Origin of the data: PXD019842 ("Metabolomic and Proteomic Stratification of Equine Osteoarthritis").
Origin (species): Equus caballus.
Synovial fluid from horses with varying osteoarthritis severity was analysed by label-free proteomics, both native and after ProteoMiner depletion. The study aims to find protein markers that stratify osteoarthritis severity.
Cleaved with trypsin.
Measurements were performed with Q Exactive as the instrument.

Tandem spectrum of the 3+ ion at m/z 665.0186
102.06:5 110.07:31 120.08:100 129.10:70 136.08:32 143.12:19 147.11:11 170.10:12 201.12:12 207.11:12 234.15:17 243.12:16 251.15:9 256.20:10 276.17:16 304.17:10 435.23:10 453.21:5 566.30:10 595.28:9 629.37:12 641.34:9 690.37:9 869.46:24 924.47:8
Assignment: [+57.0215]-VFLHSLDISSFDDLISK [very low]
Marked peaks:
102.06 5 ?
110.07 31 H immonium
120.08 100 F immonium
129.10 70 a1
136.08 32 ?
143.12 19 ?
147.11 11 y1
170.10 12 ?
201.12 12 int(SL)
207.11 12 ?
234.15 17 y2
243.12 16 ?
251.15 9 int(LH)
256.20 10 ?
276.17 16 a2
304.17 10 b2
435.23 10 b7(2+)
453.21 5 int(HSLD)
566.30 10 ?
595.28 9 ?
629.37 12 ?
641.34 9 b5
690.37 9 y6
869.46 24 b7
924.47 8 y8